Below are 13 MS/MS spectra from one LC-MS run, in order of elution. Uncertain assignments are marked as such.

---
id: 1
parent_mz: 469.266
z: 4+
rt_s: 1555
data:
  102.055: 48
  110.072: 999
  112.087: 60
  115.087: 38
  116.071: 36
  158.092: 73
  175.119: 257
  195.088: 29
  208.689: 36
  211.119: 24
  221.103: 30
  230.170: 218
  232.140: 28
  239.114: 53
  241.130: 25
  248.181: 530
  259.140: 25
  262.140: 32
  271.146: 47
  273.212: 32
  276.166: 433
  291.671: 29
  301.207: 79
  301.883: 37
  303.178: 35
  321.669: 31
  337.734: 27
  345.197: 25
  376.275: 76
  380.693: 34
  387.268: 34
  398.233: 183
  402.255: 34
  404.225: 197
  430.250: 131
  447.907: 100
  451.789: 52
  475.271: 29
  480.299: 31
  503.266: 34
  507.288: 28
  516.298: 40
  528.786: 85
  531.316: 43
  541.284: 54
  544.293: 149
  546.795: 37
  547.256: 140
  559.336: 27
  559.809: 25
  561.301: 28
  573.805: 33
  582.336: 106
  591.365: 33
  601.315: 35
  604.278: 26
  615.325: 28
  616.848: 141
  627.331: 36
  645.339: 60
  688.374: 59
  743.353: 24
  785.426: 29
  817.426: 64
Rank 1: [TMT6plex]-SK[TMT6plex]VEGTGDTHARR via the M+2 peak [high, 90%]
Elemental formula: C72[13C]8H136N24[15N]2O25 | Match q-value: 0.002 | Order not shown by the fragments: S1-K2, T6-G7, T9-H10, A11-R12
Labelled peaks: 102.06 = imm(E), 110.07 = imm(H), 112.09 = imm(R-NH3), 158.09 = y1-NH3, 175.12 = y1, 230.17 = tag ion, 337.73 = b2^2, 387.27 = b3^2, 402.26 = y3, 451.79 = b4^2, 480.30 = b5^2, 559.34 = b7^2, 616.85 = b8^2

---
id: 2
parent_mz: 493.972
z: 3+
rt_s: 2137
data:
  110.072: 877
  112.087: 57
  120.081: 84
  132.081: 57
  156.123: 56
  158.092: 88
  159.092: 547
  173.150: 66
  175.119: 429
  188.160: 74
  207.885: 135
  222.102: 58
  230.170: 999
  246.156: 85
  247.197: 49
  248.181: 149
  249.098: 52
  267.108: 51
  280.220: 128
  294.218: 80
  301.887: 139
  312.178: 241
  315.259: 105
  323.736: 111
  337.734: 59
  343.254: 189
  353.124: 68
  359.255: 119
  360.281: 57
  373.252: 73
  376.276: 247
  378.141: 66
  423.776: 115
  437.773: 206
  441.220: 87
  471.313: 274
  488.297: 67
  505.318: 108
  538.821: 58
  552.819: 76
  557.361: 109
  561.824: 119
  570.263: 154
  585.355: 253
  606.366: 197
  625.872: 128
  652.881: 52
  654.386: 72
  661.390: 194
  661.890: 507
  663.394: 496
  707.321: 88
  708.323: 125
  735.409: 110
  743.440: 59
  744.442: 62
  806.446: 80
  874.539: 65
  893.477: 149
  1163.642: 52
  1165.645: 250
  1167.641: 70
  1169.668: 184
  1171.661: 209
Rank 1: [TMT6plex]-K[TMT6plex]SAETEK[TMT6plex] [very high, 99%]
Elemental formula: C56[13C]12H117N12[15N]3O20 | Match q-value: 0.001 | Cleavage: one end was not made by the enzyme | Order not shown by the fragments: none
Labelled peaks: 230.17 = tag ion, 294.22 = b1^2, 337.73 = b2^2, 373.25 = b3^2, 376.28 = y1, 437.77 = b4^2, 488.30 = b5^2, 505.32 = y2, 552.82 = b6^2, 606.37 = y3, 735.41 = y4, 806.45 = y5, 874.54 = b4, 893.48 = y6

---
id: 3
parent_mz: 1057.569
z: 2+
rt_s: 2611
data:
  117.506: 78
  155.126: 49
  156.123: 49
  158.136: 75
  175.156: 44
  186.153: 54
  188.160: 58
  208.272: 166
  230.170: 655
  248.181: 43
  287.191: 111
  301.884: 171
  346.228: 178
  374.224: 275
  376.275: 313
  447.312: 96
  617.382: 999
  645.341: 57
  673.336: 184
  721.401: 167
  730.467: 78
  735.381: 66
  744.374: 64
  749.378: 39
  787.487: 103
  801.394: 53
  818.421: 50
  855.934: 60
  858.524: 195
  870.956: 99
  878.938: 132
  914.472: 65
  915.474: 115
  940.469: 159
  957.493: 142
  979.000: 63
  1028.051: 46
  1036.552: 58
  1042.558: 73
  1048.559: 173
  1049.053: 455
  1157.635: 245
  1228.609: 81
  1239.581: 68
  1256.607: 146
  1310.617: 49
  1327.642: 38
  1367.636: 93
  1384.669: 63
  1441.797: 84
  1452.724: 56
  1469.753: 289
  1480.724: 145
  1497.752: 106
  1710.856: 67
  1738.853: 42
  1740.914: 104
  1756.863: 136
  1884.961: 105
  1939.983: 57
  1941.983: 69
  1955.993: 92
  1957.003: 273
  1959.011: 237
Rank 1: [TMT6plex]-GSP[Oxidation]GEAGRP[Oxidation]GEAGLP[Oxidation]GAK[TMT6plex] [moderate, 70%]
Labelled peaks: 230.17 = tag ion, 287.19 = b1, 346.23 = a2, 374.22 = b2, 376.28 = y1, 447.31 = y2, 617.38 = y4, 645.34 = a5, 673.34 = b5, 721.40 = y13^2, 730.47 = y5, 744.37 = b6, 749.38 = b14^2, 787.49 = y6, 801.39 = b7, 858.52 = y7, 870.96 = y16^2, 914.47 = y17^2, 940.47 = b8-NH3, 957.49 = b8, 1048.56 = precursor-H2O^2, 1049.05 = precursor-NH3^2, 1157.64 = y10, 1228.61 = a11, 1239.58 = b11-NH3, 1256.61 = b11, 1310.62 = b12-NH3, 1327.64 = b12, 1367.64 = b13-NH3, 1384.67 = b13, 1441.80 = y13, 1469.75 = a14, 1480.72 = b14-NH3, 1497.75 = b14, 1710.86 = a17, 1738.85 = b17, 1740.91 = y16

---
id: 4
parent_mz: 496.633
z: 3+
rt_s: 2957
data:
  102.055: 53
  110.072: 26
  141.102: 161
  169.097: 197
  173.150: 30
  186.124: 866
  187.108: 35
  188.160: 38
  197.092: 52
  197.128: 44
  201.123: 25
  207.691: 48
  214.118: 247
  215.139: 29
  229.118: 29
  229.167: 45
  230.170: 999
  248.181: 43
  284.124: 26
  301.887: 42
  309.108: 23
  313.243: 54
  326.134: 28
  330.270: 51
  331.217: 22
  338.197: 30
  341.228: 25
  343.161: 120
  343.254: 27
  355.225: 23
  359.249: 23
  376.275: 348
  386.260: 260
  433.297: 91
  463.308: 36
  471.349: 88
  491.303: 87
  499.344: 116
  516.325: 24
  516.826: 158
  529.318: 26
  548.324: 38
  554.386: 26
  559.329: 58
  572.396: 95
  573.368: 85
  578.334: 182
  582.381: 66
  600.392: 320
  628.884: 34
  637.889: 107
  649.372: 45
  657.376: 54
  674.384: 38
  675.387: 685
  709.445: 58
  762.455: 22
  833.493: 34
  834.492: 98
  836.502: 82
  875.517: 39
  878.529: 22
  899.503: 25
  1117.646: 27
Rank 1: NVEIK[TMT6plex]PSDK[TMT6plex] [very high, 99%]
Elemental formula: C60[13C]8H116N14[15N]2O20 | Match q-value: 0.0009 | Order not shown by the fragments: N1-V2
Labelled peaks: 102.06 = imm(E), 186.12 = a2, 197.09 = b2-NH3, 201.12 = VE-CO internal, 214.12 = b2, 229.12 = VE internal, 230.17 = tag ion, 326.13 = b3-NH3, 338.20 = y4^2, 343.16 = b3, 359.25 = y1-NH3, 376.28 = y1, 471.35 = IK[TMT6plex] internal, 491.30 = y2, 516.83 = y5^2, 573.37 = y6^2, 578.33 = y3, 582.38 = EIK[TMT6plex]-H2O internal, 600.39 = EIK[TMT6plex] internal, 628.88 = y7-H2O^2, 637.89 = y7^2, 657.38 = y4-H2O, 675.39 = y4

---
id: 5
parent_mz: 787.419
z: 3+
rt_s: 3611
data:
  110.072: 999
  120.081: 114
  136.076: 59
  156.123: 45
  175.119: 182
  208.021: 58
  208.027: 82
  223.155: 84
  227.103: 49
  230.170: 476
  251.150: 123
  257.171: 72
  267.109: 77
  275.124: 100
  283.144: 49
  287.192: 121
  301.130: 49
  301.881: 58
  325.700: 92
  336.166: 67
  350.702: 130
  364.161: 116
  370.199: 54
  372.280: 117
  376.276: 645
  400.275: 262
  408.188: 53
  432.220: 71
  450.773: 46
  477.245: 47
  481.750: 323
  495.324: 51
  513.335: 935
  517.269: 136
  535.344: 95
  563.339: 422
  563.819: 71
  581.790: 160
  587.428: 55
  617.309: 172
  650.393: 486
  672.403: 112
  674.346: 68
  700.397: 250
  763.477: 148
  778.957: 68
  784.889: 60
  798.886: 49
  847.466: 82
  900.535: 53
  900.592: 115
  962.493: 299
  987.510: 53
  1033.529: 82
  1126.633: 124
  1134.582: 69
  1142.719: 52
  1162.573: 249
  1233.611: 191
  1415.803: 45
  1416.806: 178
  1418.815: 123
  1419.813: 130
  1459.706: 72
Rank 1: [TMT6plex]-GLYHFDAEAPEHLHHK[TMT6plex] via the M+1 peak [very high, 99%]
Elemental formula: C103[13C]8H161N27[15N]2O28 | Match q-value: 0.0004 | Order not shown by the fragments: P10-E11
Labelled peaks: 110.07 = imm(H), 120.08 = imm(F), 136.08 = imm(Y), 223.16 = HL-CO internal, 227.10 = PE internal, 230.17 = tag ion, 251.15 = HL internal, 257.17 = y2^2, 267.11 = EH internal, 275.12 = HH internal, 287.19 = b1, 301.13 = YH internal, 325.70 = y3^2, 350.70 = b4^2, 364.16 = PEH internal, 372.28 = a2, 376.28 = y1, 400.28 = b2, 450.77 = y5^2, 477.25 = PEHL internal, 481.75 = b6^2, 495.32 = y2-H2O, 513.34 = y2, 517.27 = b7^2, 535.34 = a3, 563.34 = b3, 563.82 = y7^2, 581.79 = b8^2, 617.31 = b9^2, 650.39 = y3, 672.40 = a4, 700.40 = b4, 763.48 = y4, 798.89 = b12^2, 847.47 = b5, 900.54 = y5, 962.49 = b6, 1033.53 = b7, 1126.63 = y7, 1134.58 = a8, 1162.57 = b8, 1233.61 = b9, 1459.71 = b11

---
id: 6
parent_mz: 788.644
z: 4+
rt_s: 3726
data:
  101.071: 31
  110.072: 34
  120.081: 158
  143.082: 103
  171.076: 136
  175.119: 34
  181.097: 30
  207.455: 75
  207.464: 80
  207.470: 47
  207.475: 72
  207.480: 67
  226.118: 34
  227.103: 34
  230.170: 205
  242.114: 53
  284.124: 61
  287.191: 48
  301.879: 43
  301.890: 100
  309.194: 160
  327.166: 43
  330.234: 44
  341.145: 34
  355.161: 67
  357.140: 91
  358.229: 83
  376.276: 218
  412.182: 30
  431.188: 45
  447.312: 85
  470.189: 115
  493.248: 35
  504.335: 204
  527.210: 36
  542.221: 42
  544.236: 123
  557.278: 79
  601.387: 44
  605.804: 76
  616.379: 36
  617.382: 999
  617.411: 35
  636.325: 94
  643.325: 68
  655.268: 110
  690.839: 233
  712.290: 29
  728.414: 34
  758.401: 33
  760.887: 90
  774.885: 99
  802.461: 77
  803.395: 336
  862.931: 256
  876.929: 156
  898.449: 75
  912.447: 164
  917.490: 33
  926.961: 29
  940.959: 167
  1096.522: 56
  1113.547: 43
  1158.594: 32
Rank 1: [TMT6plex]-GAP[Oxidation]GDRGEAGPP[Oxidation]GPAGFAGP[Oxidation]P[Oxidation]GADGQP[Oxidation]GAK[TMT6plex] [moderate, 70%]
Labelled peaks: 101.07 = imm(Q), 120.08 = imm(F), 143.08 = P[Oxidation]G-CO internal, 171.08 = P[Oxidation]G internal, 226.12 = AGP internal, 227.10 = P[Oxidation]P[Oxidation] internal, 230.17 = tag ion, 242.11 = QP[Oxidation] internal, 284.12 = GP[Oxidation]P[Oxidation] internal, 287.19 = b1, 309.19 = y4^2, 330.23 = a2, 341.15 = GP[Oxidation]P[Oxidation]G internal, 355.16 = EAGP internal, 357.14 = AP[Oxidation]GD internal, 358.23 = b2, 376.28 = y1, 447.31 = y2, 470.19 = P[Oxidation]P[Oxidation]GAD internal, 493.25 = b8^2, 504.34 = y3, 527.21 = P[Oxidation]P[Oxidation]GADG internal, 542.22 = P[Oxidation]GADGQ internal, 557.28 = b10^2, 605.80 = b11^2, 617.38 = y4, 636.33 = y11^2, 643.33 = b5, 690.84 = b13^2, 728.41 = y5-NH3, 774.89 = b15^2, 802.46 = y6, 803.40 = b16^2, 876.93 = b17^2, 912.45 = b18^2, 917.49 = y7, 940.96 = b19^2, 1096.52 = b10-NH3, 1113.55 = b10, 1158.59 = y10

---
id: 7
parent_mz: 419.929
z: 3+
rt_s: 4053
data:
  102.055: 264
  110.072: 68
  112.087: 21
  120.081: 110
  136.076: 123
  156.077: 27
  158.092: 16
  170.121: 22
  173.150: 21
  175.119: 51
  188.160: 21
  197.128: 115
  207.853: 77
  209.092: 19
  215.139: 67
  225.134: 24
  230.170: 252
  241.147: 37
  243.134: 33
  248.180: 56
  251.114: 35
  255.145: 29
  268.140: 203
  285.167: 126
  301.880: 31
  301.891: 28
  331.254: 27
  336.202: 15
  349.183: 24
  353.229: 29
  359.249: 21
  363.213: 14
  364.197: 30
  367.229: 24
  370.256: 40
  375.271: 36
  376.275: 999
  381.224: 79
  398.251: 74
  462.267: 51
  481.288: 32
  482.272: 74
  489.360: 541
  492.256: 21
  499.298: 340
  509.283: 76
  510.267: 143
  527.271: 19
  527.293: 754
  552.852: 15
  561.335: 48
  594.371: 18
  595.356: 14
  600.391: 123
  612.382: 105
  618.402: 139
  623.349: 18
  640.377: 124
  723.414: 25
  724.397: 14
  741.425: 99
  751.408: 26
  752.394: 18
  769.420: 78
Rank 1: QRLEIELK[TMT6plex] [very high, 99%]
Elemental formula: C53[13C]4H101N14[15N]O16 | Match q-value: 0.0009 | Order not shown by the fragments: Q1-R2
Labelled peaks: 102.06 = imm(E), 112.09 = imm(R-NH3), 215.14 = LE-CO internal, 230.17 = tag ion, 243.13 = LE internal, 255.15 = b4-H2O^2, 268.14 = b2-NH3, 285.17 = b2, 359.25 = y1-NH3, 370.26 = a3, 376.28 = y1, 381.22 = b3-NH3, 398.25 = b3, 489.36 = y2, 499.30 = a4, 509.28 = b4-H2O, 510.27 = b4-NH3, 527.29 = b4, 600.39 = y3-H2O, 612.38 = a5, 618.40 = y3, 623.35 = b5-NH3, 640.38 = b5, 741.43 = a6, 751.41 = b6-H2O, 752.39 = b6-NH3, 769.42 = b6

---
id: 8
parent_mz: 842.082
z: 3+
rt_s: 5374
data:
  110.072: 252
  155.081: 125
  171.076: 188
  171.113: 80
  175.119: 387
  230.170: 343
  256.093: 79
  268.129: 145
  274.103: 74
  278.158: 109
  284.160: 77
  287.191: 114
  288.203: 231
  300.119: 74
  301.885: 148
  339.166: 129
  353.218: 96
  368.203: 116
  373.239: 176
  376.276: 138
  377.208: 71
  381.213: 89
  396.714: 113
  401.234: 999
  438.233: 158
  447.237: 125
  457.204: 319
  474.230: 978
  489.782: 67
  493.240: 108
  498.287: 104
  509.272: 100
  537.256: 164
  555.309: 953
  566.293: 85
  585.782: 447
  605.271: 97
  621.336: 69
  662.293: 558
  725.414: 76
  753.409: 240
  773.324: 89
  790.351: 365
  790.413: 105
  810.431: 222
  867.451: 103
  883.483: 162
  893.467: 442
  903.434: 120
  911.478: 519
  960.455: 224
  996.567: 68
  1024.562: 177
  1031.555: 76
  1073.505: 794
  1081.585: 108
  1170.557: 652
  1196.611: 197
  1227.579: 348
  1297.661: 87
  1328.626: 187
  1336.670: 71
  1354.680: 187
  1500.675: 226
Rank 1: [TMT6plex]-GNPGPTGTIGDTGPP[Oxidation]GLQGMP[Oxidation]GER [moderate, 75%]
Labelled peaks: 155.08 = PG internal, 171.08 = P[Oxidation]G internal, 171.11 = IG internal, 175.12 = y1, 230.17 = tag ion, 256.09 = GDT-H2O internal, 268.13 = GPP[Oxidation] internal, 274.10 = GDT internal, 284.16 = P[Oxidation]GL internal, 287.19 = b1, 300.12 = P[Oxidation]GE internal, 373.24 = a2, 381.21 = PP[Oxidation]GL internal, 401.23 = b2, 457.20 = y4-NH3, 474.23 = y4, 498.29 = b3, 509.27 = PP[Oxidation]GLQ internal, 537.26 = y10^2, 555.31 = b4, 566.29 = PP[Oxidation]GLQG internal, 585.78 = y11^2, 605.27 = y5, 662.29 = y6, 725.41 = a6, 753.41 = b6, 773.32 = y7-NH3, 790.35 = y7, 810.43 = b7, 883.48 = a8, 893.47 = b8-H2O, 903.43 = y8, 911.48 = b8, 960.46 = y9, 996.57 = a9, 1024.56 = b9, 1073.51 = y10, 1081.59 = b10, 1170.56 = y11, 1196.61 = b11, 1227.58 = y12, 1297.66 = b12, 1328.63 = y13, 1336.67 = b13-H2O, 1354.68 = b13, 1500.68 = y15

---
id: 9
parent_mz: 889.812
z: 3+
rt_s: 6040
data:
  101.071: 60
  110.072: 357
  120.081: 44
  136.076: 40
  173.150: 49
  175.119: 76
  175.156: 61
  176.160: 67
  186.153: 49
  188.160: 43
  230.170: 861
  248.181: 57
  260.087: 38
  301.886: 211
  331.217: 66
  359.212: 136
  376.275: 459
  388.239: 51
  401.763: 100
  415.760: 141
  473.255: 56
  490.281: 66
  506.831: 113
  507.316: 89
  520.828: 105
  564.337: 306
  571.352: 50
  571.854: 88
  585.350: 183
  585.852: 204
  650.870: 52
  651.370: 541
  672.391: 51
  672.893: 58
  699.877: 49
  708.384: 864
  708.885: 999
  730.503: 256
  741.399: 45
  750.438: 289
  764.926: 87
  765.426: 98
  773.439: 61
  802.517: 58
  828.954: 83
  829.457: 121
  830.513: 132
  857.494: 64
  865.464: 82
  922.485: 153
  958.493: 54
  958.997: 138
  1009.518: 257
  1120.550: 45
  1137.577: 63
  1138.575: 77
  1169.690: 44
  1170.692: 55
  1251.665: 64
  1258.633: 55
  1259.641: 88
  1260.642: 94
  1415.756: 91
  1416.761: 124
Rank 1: [TMT6plex]-ENK[TMT6plex]PLEMDIQSGDVSGMK[TMT6plex] via the M+2 peak [very high, 99%]
Elemental formula: C105[13C]12H196N25[15N]3O37S2 | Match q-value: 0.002 | Order not shown by the fragments: P4-L5
Labelled peaks: 101.07 = imm(Q), 230.17 = tag ion, 260.09 = SGD internal, 331.22 = a1, 359.21 = b1, 376.28 = y1, 415.76 = b3^2, 473.26 = b2, 507.32 = y2, 520.83 = b5^2, 564.34 = y3, 585.35 = b6^2, 585.85 = b6^2+i, 650.87 = b7^2, 651.37 = y4, 699.88 = b8-NH3^2, 708.38 = b8^2, 708.89 = b8^2+i, 750.44 = y5, 764.93 = b9^2, 765.43 = b9^2+i, 802.52 = a3, 828.95 = b10^2, 829.46 = b10^2+i, 830.51 = b3, 865.46 = y6, 922.49 = y7, 958.49 = b13^2, 959.00 = b13^2+i, 1009.52 = y8, 1120.55 = y9-NH3, 1137.58 = y9, 1138.58 = y9+i, 1169.69 = b6, 1170.69 = b6+i, 1415.76 = b8, 1416.76 = b8+i

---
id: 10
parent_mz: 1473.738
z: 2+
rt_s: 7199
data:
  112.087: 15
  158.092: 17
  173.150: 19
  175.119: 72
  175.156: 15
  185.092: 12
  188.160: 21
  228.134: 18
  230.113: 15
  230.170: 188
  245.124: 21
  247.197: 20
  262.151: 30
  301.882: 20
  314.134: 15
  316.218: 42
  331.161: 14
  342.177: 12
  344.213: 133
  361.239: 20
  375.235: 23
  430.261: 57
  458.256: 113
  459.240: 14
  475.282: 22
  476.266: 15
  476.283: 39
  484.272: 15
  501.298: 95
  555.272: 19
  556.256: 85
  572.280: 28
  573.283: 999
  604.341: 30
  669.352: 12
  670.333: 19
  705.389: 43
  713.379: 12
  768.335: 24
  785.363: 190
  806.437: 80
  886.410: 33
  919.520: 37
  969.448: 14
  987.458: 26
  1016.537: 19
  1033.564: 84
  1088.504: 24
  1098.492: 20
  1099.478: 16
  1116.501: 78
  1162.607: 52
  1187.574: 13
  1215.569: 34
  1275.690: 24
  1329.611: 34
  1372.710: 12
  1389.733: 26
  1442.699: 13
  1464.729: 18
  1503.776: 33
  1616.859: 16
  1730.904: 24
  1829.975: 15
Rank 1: [TMT6plex]-NNDPDTTEVNLNNIENITTQTLSR via the M+1 peak [very high, 99%]
Elemental formula: C118[13C]4H202N35[15N]O48 | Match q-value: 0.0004 | Order not shown by the fragments: none
Labelled peaks: 112.09 = imm(R-NH3), 158.09 = y1-NH3, 175.12 = y1, 228.13 = NL internal, 230.11 = TQ internal, 230.17 = tag ion, 245.12 = y2-NH3, 262.15 = y2, 314.13 = PDT internal, 316.22 = a1, 331.16 = TTQ internal, 342.18 = NLN internal, 344.21 = b1, 375.24 = y3, 430.26 = a2, 458.26 = b2, 476.28 = y4, 555.27 = b3-H2O, 556.26 = b3-NH3, 573.28 = b3, 604.34 = y5, 670.33 = b4, 705.39 = y6, 768.34 = b5-NH3, 785.36 = b5, 806.44 = y7, 886.41 = b6, 919.52 = y8, 969.45 = b7-H2O, 987.46 = b7, 1016.54 = y9-NH3, 1033.56 = y9, 1088.50 = a8, 1098.49 = b8-H2O, 1099.48 = b8-NH3, 1116.50 = b8, 1162.61 = y10, 1187.57 = a9, 1215.57 = b9, 1275.69 = y11, 1329.61 = b10, 1372.71 = y12-NH3, 1389.73 = y12, 1442.70 = b11, 1464.73 = precursor-NH3^2, 1503.78 = y13, 1616.86 = y14, 1730.90 = y15, 1829.98 = y16

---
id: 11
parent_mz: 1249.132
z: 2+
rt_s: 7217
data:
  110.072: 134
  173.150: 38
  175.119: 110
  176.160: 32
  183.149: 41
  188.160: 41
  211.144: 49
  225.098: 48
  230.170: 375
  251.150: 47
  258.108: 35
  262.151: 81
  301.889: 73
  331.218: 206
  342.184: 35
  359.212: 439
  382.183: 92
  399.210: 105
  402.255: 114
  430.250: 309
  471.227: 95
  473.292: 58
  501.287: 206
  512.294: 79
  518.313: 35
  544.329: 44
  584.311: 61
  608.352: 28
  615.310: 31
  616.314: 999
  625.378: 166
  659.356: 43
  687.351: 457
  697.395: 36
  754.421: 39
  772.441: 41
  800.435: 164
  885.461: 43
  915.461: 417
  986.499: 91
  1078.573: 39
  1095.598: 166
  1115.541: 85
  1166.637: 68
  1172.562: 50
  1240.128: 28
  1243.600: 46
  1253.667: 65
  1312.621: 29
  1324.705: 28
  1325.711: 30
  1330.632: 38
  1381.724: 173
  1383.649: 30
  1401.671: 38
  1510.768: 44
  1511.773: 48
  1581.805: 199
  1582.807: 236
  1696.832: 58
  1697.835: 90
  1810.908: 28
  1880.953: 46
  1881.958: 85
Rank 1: [TMT6plex]-EAADAIDAEGASAPLMELLHSR via the M+1 peak [very high, 99%]
Elemental formula: C103[13C]4H175N28[15N]O37S | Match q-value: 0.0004 | Order not shown by the fragments: P14-L15
Labelled peaks: 110.07 = imm(H), 175.12 = y1, 183.15 = PL-CO internal, 211.14 = PL internal, 225.10 = HS internal, 230.17 = tag ion, 251.15 = LH internal, 258.11 = AAD internal, 262.15 = y2, 331.22 = a1, 342.18 = PLM internal, 359.21 = b1, 382.18 = y3-NH3, 399.21 = y3, 402.26 = a2, 430.25 = b2, 471.23 = PLME internal, 473.29 = a3, 501.29 = b3, 512.29 = y4, 584.31 = PLMEL internal, 608.35 = y5-NH3, 616.31 = b4, 625.38 = y5, 659.36 = a5, 687.35 = b5, 697.40 = PLMELL internal, 754.42 = y6, 772.44 = a6, 800.44 = b6, 885.46 = y7, 915.46 = b7, 986.50 = b8, 1078.57 = y9-NH3, 1095.60 = y9, 1115.54 = b9, 1166.64 = y10, 1172.56 = b10, 1240.13 = precursor-NH3^2, 1243.60 = b11, 1253.67 = y11, 1312.62 = b12-H2O, 1324.71 = y12, 1325.71 = y12+i, 1330.63 = b12, 1381.72 = y13, 1383.65 = b13-H2O, 1401.67 = b13, 1510.77 = y14, 1511.77 = y14+i, 1581.81 = y15, 1582.81 = y15+i, 1696.83 = y16, 1697.84 = y16+i, 1880.95 = y18, 1881.96 = y18+i

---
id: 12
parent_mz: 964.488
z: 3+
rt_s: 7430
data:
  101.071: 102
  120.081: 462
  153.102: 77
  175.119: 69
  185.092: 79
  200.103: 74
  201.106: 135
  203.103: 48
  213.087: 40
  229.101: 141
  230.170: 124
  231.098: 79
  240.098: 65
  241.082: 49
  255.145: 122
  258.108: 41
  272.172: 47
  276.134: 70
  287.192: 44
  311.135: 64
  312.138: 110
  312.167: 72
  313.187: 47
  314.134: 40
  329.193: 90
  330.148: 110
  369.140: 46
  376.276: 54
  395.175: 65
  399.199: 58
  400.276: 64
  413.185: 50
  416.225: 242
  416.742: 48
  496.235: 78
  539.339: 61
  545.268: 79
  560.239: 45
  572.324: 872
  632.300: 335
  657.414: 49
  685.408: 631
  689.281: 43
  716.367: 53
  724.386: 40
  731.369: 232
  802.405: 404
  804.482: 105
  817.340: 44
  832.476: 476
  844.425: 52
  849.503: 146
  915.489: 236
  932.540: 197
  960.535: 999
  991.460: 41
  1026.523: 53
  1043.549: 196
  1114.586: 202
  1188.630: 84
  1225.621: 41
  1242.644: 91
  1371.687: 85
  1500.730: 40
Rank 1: [TMT6plex]-GLGDIFQPMTTEEQAQLAVSESGPR via the M+1 peak [very high, 99%]
Elemental formula: C121[13C]4H201N32[15N]O43S | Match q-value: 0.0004 | Order not shown by the fragments: G3-D4, P8-M9
Labelled peaks: 101.07 = imm(Q), 120.08 = imm(F), 175.12 = y1, 185.09 = TT-H2O internal, 200.10 = y4-NH3^2, 201.11 = PM-CO internal, 203.10 = TT internal, 213.09 = TE-H2O internal, 229.10 = PM internal, 230.17 = tag ion, 231.10 = TE internal, 240.10 = EQ-H2O internal, 255.15 = y2-NH3, 258.11 = EQ internal, 272.17 = y2, 276.13 = FQ internal, 287.19 = b1, 312.14 = PMT-H2O internal, 312.17 = y3-NH3, 313.19 = AQL internal, 329.19 = y3, 330.15 = PMT internal, 399.20 = y4-NH3, 400.28 = b2, 416.23 = y4, 545.27 = y5, 560.24 = PMTTE internal, 572.32 = b4, 632.30 = y6, 657.41 = a5, 685.41 = b5, 689.28 = PMTTEE internal, 731.37 = y7, 802.41 = y8, 804.48 = a6, 832.48 = b6, 915.49 = y9, 932.54 = a7, 960.54 = b7, 1026.52 = y10-NH3, 1043.55 = y10, 1114.59 = y11, 1188.63 = b9, 1225.62 = y12-NH3, 1242.64 = y12, 1371.69 = y13, 1500.73 = y14

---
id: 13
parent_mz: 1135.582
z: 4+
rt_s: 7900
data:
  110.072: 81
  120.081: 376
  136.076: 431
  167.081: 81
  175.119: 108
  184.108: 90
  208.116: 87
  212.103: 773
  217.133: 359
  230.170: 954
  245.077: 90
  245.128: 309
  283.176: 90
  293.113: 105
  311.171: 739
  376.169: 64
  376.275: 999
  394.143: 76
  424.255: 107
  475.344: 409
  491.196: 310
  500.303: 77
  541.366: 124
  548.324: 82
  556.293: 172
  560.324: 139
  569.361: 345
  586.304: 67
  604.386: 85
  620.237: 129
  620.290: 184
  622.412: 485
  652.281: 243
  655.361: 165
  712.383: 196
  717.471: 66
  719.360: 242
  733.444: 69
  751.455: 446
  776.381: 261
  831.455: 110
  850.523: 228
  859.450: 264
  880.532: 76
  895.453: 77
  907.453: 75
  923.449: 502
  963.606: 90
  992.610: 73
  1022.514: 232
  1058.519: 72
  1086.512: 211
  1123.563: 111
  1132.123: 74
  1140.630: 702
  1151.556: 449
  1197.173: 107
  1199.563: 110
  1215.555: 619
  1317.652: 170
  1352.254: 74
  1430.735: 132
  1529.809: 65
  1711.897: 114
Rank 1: [TMT6plex]-M[Oxidation]NEVGFYEPFMDEPNVIPNK[TMT6plex]PYTEEELVEFVK[TMT6plex] via the M+2 peak [very high, 98%]
Elemental formula: C200[13C]12H317N40[15N]3O62S2 | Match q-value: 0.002 | Order not shown by the fragments: M1-E3, P9-E13, P14-V16, P18-K20, P21-E26
Labelled peaks: 120.08 = imm(F), 136.08 = imm(Y), 184.11 = PN-CO internal, 212.10 = PN internal, 217.13 = PF-CO internal, 230.17 = tag ion, 245.08 = DE internal, 245.13 = PF internal, 293.11 = YE internal, 311.17 = PNV internal, 376.17 = PFM internal, 376.28 = y1, 394.14 = FMD internal, 424.26 = PNVI internal, 475.34 = y2, 491.20 = PFMD internal, 556.29 = b3-CH4SO, 569.36 = PNK[TMT6plex] internal, 620.24 = PFMDE internal, 620.29 = b3, 622.41 = y3, 655.36 = b4-CH4SO, 712.38 = b5-CH4SO, 719.36 = b4, 733.44 = y4-H2O, 751.46 = y4, 776.38 = b5, 850.52 = y5, 859.45 = b6-CH4SO, 895.45 = a6, 923.45 = b6, 963.61 = y6, 1022.51 = b7-CH4SO, 1058.52 = a7, 1086.51 = b7, 1132.12 = y15-NH3^2, 1140.63 = y15^2, 1151.56 = b8-CH4SO, 1197.17 = y16^2, 1215.56 = b8, 1352.25 = y19^2, 1711.90 = y12

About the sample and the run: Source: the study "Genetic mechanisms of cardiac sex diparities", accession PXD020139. Derived from Mus musculus. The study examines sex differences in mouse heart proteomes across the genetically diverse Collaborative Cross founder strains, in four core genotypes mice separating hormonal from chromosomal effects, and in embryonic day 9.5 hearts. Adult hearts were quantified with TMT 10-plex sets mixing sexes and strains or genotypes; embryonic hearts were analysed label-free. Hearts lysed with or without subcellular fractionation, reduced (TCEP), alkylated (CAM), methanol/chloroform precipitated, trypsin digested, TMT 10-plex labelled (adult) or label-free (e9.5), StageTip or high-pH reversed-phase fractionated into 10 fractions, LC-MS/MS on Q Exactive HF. The sample: material: heart; mixed conditions: sexes and strains or genotypes in one TMT set; fraction: 3. Digestion protease: trypsin. MS2 spectra: HCD, acquired on Q Exactive HF.